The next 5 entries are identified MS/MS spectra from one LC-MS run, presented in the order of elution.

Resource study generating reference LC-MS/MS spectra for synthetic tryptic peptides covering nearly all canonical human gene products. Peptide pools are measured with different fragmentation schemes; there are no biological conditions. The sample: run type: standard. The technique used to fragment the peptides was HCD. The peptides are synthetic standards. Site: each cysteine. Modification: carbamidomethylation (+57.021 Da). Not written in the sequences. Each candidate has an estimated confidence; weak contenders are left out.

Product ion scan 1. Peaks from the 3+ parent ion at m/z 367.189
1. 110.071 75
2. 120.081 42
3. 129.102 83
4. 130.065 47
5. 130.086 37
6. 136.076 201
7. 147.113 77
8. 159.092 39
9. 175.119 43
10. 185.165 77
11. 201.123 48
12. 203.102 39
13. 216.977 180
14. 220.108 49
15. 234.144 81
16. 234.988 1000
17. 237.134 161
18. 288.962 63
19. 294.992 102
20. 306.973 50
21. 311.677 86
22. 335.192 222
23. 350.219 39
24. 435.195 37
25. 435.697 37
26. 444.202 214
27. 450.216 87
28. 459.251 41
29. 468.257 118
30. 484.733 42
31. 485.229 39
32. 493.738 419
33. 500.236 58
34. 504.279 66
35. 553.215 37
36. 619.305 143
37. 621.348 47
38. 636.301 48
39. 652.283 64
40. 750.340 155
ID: IVHNWDTSK
Confidence: 99%
Not ruled out: none
Formula: C49H74N14O15; Theoretical neutral mass: 1098.5458 Da; Order not shown by the fragments: none
Labelled peaks:
ion	m/z
H immonium	110.07
y_1-H2O	129.10
y_1-NH3	130.09
y_1	147.11
y_3-H2O(2+)	159.09
a_2	185.17
y_2	234.14
y_3	335.19
b_3	350.22
y_7-H2O(2+)	435.20
y_7-H2O(2+)+i	435.70
y_7(2+)	444.20
y_4	450.22
y_8-H2O(2+)	484.73
y_8-NH3(2+)	485.23
y_8(2+)	493.74
int(HNWD)	553.22
y_5	636.30
y_6	750.34

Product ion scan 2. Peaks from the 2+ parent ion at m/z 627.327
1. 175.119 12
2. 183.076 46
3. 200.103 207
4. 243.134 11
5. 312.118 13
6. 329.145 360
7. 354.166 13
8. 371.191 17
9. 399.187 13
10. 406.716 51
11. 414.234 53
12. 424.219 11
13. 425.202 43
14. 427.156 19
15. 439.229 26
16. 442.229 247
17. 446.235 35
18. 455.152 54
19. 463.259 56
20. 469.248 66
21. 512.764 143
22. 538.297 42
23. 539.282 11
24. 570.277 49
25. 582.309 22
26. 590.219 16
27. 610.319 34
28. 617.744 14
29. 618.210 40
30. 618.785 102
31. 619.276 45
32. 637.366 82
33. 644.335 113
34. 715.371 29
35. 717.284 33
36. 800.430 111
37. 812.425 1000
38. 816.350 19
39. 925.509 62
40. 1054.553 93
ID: AQELPAPTPSSR
Confidence: 99%
Not ruled out: none
Formula: C53H88N16O19; Theoretical neutral mass: 1252.6412 Da; Order not shown by the fragments: A1-Q2, P7-T8, P9-S11
Labelled peaks:
ion	m/z
y_1	175.12
b_2-NH3	183.08
b_2	200.10
int(EL)	243.13
b_3-NH3	312.12
b_3	329.15
int(QEL)	371.19
y_8(2+)	406.72
a_4	414.23
b_4-H2O	424.22
b_4-NH3	425.20
b_4	442.23
y_4	446.24
y_9(2+)	463.26
b_5	539.28
b_6	610.32
y_6	644.34
y_7	715.37
y_8	812.43
y_9	925.51
y_10	1054.55

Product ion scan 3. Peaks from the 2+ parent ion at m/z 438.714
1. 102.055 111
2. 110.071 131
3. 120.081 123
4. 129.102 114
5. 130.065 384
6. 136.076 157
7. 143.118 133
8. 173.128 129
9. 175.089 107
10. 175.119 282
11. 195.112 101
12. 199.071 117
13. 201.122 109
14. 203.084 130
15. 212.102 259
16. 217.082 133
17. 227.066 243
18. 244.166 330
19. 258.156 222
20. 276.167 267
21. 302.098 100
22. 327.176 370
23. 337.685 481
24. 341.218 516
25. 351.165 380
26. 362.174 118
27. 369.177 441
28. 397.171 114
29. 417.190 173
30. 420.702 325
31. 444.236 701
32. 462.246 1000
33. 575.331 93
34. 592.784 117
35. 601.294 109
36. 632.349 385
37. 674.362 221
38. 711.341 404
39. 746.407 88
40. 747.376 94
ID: EDGLWTR
Confidence: 99%
Not ruled out: none
Formula: C38H57N11O13; Theoretical neutral mass: 875.4137 Da; Order not shown by the fragments: none
Labelled peaks:
ion	m/z
a_1	102.06
y_1	175.12
a_2	217.08
b_2-H2O	227.07
y_2-H2O	258.16
y_2	276.17
b_3	302.10
b_4-H2O	397.17
y_3-H2O	444.24
y_3	462.25
y_4	575.33
y_5	632.35
y_6	747.38

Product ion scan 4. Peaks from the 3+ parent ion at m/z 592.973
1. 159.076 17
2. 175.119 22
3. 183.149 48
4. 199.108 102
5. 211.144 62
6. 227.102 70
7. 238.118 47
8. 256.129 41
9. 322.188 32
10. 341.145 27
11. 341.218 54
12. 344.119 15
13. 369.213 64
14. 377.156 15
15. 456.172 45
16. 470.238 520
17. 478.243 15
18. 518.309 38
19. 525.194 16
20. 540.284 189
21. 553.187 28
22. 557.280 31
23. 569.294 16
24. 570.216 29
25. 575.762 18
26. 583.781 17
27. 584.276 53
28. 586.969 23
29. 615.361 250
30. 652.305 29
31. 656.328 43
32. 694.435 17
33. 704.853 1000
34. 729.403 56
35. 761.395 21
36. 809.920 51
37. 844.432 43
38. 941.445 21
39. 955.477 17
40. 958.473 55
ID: ASPLPPSTAPMAVSASHR
Confidence: 90%
Not ruled out: none
Formula: C76H125N23O24S; Theoretical neutral mass: 1775.8989 Da; Order not shown by the fragments: P6-A9, P10-V13, S14-H17
Labelled peaks:
ion	m/z
b_2	159.08
y_1	175.12
int(PL-CO)	183.15
int(PL)	211.14
b_3-H2O	238.12
b_3	256.13
a_4	341.22
b_4	369.21
y_9(2+)	478.24
y_16(3+)	540.28
y_5	557.28
y_17(3+)	569.29
precursor-H2O(3+)	586.97
y_13(2+)	656.33
y_14(2+)	704.85
y_15(2+)	761.40
y_16(2+)	809.92
y_17-H2O(2+)	844.43
y_9	955.48

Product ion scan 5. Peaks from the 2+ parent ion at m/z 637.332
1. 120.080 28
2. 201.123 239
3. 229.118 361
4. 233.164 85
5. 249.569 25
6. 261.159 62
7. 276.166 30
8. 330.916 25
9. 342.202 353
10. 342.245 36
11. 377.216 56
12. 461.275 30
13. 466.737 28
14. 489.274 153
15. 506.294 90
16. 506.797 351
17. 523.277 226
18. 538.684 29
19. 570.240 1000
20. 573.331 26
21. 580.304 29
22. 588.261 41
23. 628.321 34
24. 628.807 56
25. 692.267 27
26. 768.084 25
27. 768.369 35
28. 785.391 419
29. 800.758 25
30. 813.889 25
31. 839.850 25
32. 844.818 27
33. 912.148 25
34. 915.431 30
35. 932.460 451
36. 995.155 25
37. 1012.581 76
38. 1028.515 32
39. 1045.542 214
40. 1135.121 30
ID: DILFFNFTTR
Confidence: 99%
Not ruled out: none
Formula: C61H88N14O16; Theoretical neutral mass: 1272.6503 Da; Order not shown by the fragments: D1-I2, F5-F7, T9-R10
Labelled peaks:
ion	m/z
F immonium	120.08
a_2	201.12
b_2	229.12
int(LF-CO)	233.16
int(LF)	261.16
y_2	276.17
b_3	342.20
y_3	377.22
a_4	461.28
y_7(2+)	466.74
b_4	489.27
y_8(2+)	523.28
precursor-H2O(2+)	628.32
precursor-NH3(2+)	628.81
y_6-NH3	768.37
y_6	785.39
y_7-NH3	915.43
y_7	932.46
y_8-NH3	1028.52
y_8	1045.54